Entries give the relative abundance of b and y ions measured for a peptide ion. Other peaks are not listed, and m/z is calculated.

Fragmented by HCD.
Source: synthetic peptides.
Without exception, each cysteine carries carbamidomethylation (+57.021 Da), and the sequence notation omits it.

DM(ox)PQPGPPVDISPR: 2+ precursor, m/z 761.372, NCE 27
BEGIN PEAKS
<263.070, 220> (b2)
<272.172, 20> (y2)
<359.204, 60> (y3)
<360.122, 20> (b3)
<440.748, 40> (y8^2)
<472.288, 60> (y4)
<488.181, 150> (b4)
<517.785, 250> (y10^2)
<587.315, 20> (y5)
<630.341, 470> (y12^2)
<642.255, 20> (b6)
<783.436, 20> (y7)
<880.489, 90> (y8)
<937.510, 50> (y9)
<1034.563, 999> (y10)
<1162.621, 10> (y11)
<1259.674, 80> (y12)
END PEAKS

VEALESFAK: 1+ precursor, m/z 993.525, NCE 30
BEGIN PEAKS
<147.113, 110> (y1)
<218.150, 180> (y2)
<229.118, 310> (b2)
<300.155, 819> (b3)
<365.218, 370> (y3)
<413.239, 200> (b4)
<452.250, 999> (y4)
<542.282, 140> (b5)
<581.293, 420> (y5)
<629.314, 190> (b6)
<694.377, 220> (y6)
<765.414, 360> (y7)
<776.383, 80> (b7)
<847.420, 40> (b8)
<894.457, 80> (y8)
END PEAKS

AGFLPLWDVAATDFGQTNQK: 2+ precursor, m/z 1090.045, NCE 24
BEGIN PEAKS
<147.113, 30> (y1)
<275.171, 40> (y2)
<276.134, 539> (b3)
<389.214, 260> (y3)
<486.271, 100> (b5)
<490.262, 130> (y4)
<599.355, 170> (b6)
<618.321, 40> (y5)
<675.342, 160> (y6)
<785.434, 220> (b7)
<790.871, 50> (y14^2)
<822.410, 160> (y7)
<847.413, 10> (y15^2)
<895.941, 999> (y16^2)
<900.461, 90> (b8)
<937.437, 200> (y8)
<952.481, 140> (y17^2)
<999.530, 180> (b9)
<1038.485, 320> (y9)
<1070.567, 140> (b10)
<1109.522, 400> (y10)
<1141.604, 70> (b11)
<1180.559, 509> (y11)
<1242.652, 30> (b12)
<1279.628, 180> (y12)
<1357.679, 30> (b13)
<1394.655, 360> (y13)
<1504.747, 10> (b14)
<1580.734, 240> (y14)
<1693.818, 40> (y15)
<1790.875, 390> (y16)
END PEAKS

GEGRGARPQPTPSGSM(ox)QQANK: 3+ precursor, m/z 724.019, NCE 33
BEGIN PEAKS
<147.113, 291> (y1)
<261.156, 500> (y2)
<332.193, 250> (y3)
<342.680, 42> (b7^2)
<400.194, 42> (b4)
<455.236, 125> (b9^2)
<460.251, 83> (y4)
<528.253, 83> (b6)
<532.245, 83> (y10^2)
<554.286, 208> (b11^2)
<588.310, 42> (y5)
<646.329, 208> (b13^2)
<674.839, 291> (b14^2)
<718.355, 999> (b15^2)
<791.873, 458> (b16^2)
<855.902, 333> (b17^2)
<909.465, 291> (b9)
<919.932, 333> (b18^2)
<955.450, 208> (b19^2)
<1012.472, 208> (b20^2)
<1063.484, 83> (y10)
END PEAKS

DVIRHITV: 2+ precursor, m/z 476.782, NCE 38
BEGIN PEAKS
<110.071, 110> (H immonium)
<118.086, 60> (y1)
<215.103, 80> (b2)
<219.134, 240> (y2)
<311.177, 120> (b5^2)
<328.187, 20> (b3)
<367.719, 20> (b6^2)
<418.243, 20> (b7^2)
<469.277, 20> (y4)
<484.288, 629> (b4)
<621.347, 999> (b5)
<625.378, 90> (y5)
<734.431, 70> (b6)
<738.462, 170> (y6)
END PEAKS

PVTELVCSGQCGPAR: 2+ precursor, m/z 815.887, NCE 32
BEGIN PEAKS
<175.119, 160> (y1)
<197.128, 350> (b2)
<298.176, 270> (b3)
<400.230, 140> (y4)
<427.219, 350> (b4)
<540.303, 150> (b5)
<560.261, 60> (y5)
<639.371, 80> (b6)
<745.341, 210> (y7)
<832.373, 370> (y8)
<992.404, 999> (y9)
<1091.472, 879> (y10)
<1204.556, 330> (y11)
<1333.599, 190> (y12)
<1434.646, 490> (y13)
END PEAKS

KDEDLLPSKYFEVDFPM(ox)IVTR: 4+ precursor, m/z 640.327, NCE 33
BEGIN PEAKS
<175.119, 60> (y1)
<244.129, 40> (b2)
<276.167, 70> (y2)
<366.707, 999> (y6^2)
<373.172, 30> (b3)
<375.235, 200> (y3)
<440.241, 80> (y7^2)
<488.199, 80> (b4)
<488.319, 290> (y4)
<595.309, 20> (b10^2)
<601.283, 190> (b5)
<635.354, 180> (y5)
<668.843, 20> (b11^2)
<714.367, 340> (b6)
<732.407, 320> (y6)
<782.898, 20> (b13^2)
<811.420, 10> (b7)
<840.412, 220> (b14^2)
<879.476, 20> (y7)
<898.452, 10> (b8)
<913.946, 30> (b15^2)
<994.503, 20> (y8)
<1026.547, 10> (b9)
END PEAKS

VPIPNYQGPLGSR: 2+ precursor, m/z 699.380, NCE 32
BEGIN PEAKS
<175.119, 10> (y1)
<197.128, 370> (b2)
<310.213, 60> (b3)
<319.172, 20> (y3)
<529.309, 40> (y5)
<544.778, 509> (y10^2)
<586.331, 120> (y6)
<601.320, 50> (y11^2)
<649.846, 30> (y12^2)
<714.389, 90> (y7)
<877.453, 110> (y8)
<991.496, 90> (y9)
<1088.548, 999> (y10)
<1201.632, 120> (y11)
<1298.685, 30> (y12)
END PEAKS

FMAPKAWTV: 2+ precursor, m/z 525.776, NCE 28
BEGIN PEAKS
<118.086, 150> (y1)
<219.134, 160> (y2)
<279.116, 699> (b2)
<350.153, 160> (b3)
<351.203, 70> (y6^2)
<386.721, 30> (y7^2)
<405.213, 10> (y3)
<452.241, 10> (y8^2)
<467.236, 20> (b8^2)
<604.345, 80> (y5)
<646.338, 40> (b6)
<701.398, 739> (y6)
<772.435, 999> (y7)
<832.417, 100> (b7)
<903.476, 150> (y8)
<933.465, 80> (b8)
END PEAKS